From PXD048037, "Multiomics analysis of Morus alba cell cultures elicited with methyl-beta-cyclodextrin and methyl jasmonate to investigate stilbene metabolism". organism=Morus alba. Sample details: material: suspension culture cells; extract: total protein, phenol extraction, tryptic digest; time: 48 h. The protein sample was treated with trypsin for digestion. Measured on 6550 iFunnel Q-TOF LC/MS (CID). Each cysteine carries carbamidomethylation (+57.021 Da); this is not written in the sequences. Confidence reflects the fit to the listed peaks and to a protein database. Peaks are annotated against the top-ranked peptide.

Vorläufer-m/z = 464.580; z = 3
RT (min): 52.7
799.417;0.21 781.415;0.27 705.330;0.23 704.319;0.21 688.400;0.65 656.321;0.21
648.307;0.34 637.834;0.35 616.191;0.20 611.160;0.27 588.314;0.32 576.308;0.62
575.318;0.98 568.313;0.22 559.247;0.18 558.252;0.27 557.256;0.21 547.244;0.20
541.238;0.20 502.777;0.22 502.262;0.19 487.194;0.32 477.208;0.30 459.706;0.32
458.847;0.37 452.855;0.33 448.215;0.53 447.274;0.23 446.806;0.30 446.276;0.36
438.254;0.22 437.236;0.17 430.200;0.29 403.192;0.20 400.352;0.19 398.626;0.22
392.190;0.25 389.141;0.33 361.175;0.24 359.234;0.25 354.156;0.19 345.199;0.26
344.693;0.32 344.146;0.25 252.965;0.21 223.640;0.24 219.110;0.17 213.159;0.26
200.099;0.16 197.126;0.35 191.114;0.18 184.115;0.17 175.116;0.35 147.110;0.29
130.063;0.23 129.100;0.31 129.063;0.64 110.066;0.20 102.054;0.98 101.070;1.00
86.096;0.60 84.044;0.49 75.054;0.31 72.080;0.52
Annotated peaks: y1 +R at 175.116 | y3 +AL at 359.234 | y4 +S at 446.276 | y4 2+ at 223.640 | y5 +E at 575.318 | y6 +I at 688.400 | y10 2+ at 568.313 | b2 +GA at 129.063 | b5 +QYG at 477.208 | b6-NH3 at 559.247 | b8-H2O at 799.417 | a2 at 101.070 | Imm-V at 72.080 | Imm-E-H2O at 84.044 | Imm-L/I at 86.096 | Imm-E at 102.054
Putative IDs:
  GAQYGVQIESALR - almost certain, 99%
Mods: none
Theoretical neutral mass: 1390.7205 Da
Intensity explained: 39%